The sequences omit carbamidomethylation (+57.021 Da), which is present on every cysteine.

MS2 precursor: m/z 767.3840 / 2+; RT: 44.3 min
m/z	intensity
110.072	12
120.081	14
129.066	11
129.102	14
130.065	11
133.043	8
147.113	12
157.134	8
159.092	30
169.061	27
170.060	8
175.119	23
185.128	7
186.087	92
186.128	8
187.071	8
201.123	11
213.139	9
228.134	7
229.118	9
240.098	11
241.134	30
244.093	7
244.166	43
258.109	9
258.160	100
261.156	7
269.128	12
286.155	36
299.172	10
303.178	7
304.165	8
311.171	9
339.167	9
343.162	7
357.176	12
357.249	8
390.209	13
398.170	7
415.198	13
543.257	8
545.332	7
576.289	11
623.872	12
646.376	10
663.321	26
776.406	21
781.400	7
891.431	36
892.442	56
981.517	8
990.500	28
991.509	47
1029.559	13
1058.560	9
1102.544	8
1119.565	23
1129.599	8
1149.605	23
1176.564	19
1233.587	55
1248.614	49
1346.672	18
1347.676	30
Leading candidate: WVEQVDMTSTLPK (0.99)
Modified residues: none; Molecular formula: C68H108N16O22S; Calculated monoisotopic mass: 1532.7545 Da; Error: -0.7 ppm; Share of listed intensity explained: 43%; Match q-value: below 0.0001; Protein: SAM-dependent methyltransferase (phcB, Q0K726); Location: 140-152; Stretches of unproven order: D6-M7, S9-T10
Annotation:
258.16: a2
892.44: y8
1248.61: y11
991.51: y9
244.17: y2
286.16: b2
159.09: imm. W
1347.68: y12
1119.57: y10
129.10: y1-H2O
415.20: b3
357.18: int. VEQ
147.11: y1
646.38: y6
339.17: int. VEQ-H2O
543.26: b4
357.25: y3
1102.54: y10-NH3
545.33: y5
343.16: int. QVD

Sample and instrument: The sample material stems from Cupriavidus necator H16. Conditions of this sample: strain: H16 (DSM 428); genome: GCA_000009285.2; material: whole cells; setting: chemostat steady state; medium: minimal medium, ammonium limitation (fructose carbon source); dilution rate: 0.20 per hour. For digestion, trypsin was used. Fragmentation was carried out by HCD, with Q Exactive HF as the instrument.